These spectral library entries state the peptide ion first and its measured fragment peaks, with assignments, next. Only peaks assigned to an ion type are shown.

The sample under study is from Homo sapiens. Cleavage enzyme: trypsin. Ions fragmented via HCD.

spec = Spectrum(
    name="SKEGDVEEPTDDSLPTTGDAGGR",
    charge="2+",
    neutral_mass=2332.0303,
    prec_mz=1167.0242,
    peakList=[(175.119, 81, "y1"), (216.134, 64, "b2"), (289.161, 84, "y3"), (345.176, 104, "b3"), (360.198, 508, "y4"), (517.224, 258, "b5"), (532.246, 142, "y6"), (616.294, 189, "b6"), (633.295, 109, "y7"), (727.321, 40, "b7-H2O"), (745.336, 196, "b7"), (831.393, 956, "y9"), (856.363, 39, "b8-H2O"), (874.378, 473, "b8"), (944.470, 75, "y10"), (1031.508, 410, "y11"), (1146.541, 314, "y12"), (1158.013, 198, "precursor-H2O²⁺"), (1187.501, 164, "b11"), (1261.557, 78, "y13"), (1302.544, 142, "b12"), (1459.662, 1000, "y15"), (1502.641, 307, "b14"), (1570.684, 57, "y16-H2O"), (1571.693, 75, "y16-NH3"), (1588.701, 214, "y16"), (1700.733, 73, "b16"), (1717.753, 199, "y17"), (1816.801, 147, "y18"), (1973.837, 102, "b19")]
)
How sure: 0.99